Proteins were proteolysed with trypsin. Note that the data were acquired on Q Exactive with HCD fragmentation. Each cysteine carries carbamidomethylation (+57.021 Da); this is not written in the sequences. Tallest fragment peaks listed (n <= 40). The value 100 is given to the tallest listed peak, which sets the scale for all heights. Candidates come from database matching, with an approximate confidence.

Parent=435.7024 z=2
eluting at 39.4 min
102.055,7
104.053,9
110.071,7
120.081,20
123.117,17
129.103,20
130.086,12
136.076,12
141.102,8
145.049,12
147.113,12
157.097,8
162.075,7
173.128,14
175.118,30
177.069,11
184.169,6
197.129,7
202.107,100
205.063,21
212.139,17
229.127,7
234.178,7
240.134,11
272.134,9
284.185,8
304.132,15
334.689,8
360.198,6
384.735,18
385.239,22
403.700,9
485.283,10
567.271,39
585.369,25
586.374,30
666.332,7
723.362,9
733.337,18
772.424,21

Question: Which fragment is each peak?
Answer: 104.053 = imm(M) | 120.081 = imm(F) | 175.118 = y1 | 177.069 = a2 | 205.063 = b2 | 240.134 = b3-CH4SO | 272.134 = y2-NH3 | 304.132 = b3 | 403.700 = precursor-CH4SO(2+) | 567.271 = y4 | 666.332 = y5 | 723.362 = y6

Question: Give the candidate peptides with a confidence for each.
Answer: M(ox)GVMFNR (confidence 95%)

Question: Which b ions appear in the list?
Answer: b2 and b3.

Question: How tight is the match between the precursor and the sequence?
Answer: Theoretical m/z 435.7017; mass error +1.7 ppm.